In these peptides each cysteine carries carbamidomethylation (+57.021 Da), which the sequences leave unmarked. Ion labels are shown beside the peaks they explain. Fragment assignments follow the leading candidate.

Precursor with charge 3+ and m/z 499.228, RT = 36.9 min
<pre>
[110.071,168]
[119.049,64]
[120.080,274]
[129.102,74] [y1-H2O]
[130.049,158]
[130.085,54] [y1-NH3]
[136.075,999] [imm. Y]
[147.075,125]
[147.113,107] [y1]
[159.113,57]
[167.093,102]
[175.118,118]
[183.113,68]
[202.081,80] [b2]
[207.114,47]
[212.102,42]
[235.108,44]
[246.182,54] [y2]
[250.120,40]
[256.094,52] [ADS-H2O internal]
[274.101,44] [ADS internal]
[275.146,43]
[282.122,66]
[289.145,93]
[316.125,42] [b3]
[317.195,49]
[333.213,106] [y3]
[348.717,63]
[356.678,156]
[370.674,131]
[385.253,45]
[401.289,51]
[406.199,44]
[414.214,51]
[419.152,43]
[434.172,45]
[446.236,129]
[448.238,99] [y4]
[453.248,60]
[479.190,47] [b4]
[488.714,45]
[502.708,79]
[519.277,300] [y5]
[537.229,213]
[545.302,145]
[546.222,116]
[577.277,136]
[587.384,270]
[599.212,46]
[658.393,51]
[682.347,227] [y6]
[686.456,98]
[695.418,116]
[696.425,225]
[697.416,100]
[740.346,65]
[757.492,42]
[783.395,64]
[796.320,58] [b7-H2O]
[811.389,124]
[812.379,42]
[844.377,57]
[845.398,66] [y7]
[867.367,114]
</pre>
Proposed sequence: SNNYATYYADSVK (prob. 0.99)
Mods: none
Molecular formula: C66H94N16O24
Share of listed intensity explained: 35%
Backbone bonds with an ion: 10 of 12
Residues the ladder does not order: S1-N2, A5-T6

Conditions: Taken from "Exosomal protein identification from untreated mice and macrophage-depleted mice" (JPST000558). Origin (species): Mus musculus. The study asks which proteins on plasma-derived exosomes may relate to exosome clearance, which is delayed in mice lacking macrophages. Exosomes from the plasma of macrophage-depleted mice and of untreated control mice were compared by proteomics, with three samples per group. Exosomes isolated from mouse plasma; proteomic LC-MS/MS on a Q Exactive. Sample details: material: plasma-derived exosomes; treatment: untreated. Proteins were cut into peptides with trypsin. MS/MS acquired on Q Exactive.